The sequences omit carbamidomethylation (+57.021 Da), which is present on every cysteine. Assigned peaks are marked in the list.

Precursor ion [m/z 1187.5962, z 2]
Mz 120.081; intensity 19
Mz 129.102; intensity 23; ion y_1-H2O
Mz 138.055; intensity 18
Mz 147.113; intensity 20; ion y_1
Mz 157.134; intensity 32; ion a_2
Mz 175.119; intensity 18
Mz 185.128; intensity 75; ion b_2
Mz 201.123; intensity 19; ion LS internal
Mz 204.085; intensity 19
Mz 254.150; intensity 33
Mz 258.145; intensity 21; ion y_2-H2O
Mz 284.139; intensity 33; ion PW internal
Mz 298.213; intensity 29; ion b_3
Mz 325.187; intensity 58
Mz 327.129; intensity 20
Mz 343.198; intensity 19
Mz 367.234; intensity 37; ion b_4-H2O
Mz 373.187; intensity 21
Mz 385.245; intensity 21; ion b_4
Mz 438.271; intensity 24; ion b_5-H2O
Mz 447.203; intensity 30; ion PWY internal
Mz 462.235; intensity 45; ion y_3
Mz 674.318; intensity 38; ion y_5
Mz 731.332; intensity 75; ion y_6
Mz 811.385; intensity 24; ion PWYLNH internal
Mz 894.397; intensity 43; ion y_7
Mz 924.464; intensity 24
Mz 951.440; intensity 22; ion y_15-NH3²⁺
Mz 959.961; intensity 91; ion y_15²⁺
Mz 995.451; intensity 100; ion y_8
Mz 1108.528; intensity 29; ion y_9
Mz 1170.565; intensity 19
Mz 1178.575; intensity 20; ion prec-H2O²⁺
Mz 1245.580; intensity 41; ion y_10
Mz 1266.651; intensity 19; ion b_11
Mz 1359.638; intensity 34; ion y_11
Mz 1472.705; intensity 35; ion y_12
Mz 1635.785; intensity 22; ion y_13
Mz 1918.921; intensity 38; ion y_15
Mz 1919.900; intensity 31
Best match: ALLSAPWYLNHITYGPDWEK (confidence 0.99)
PTMs: none | Precursor mass error: -0.6 ppm | Bond coverage: 15 of 19 | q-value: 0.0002 | Protein: Beta-hexosaminidase (HEXA, A0A5F5PPC4) | Position in protein: 414-433 | Measured neutral mass: 2373.178 Da

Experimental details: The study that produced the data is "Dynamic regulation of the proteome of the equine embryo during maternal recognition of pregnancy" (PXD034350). The sample analysed here came from Equus caballus. Sample conditions: material: embryo (conceptus). Peptides were produced with trypsin as the protease. Acquisition: HCD on Q Exactive HF.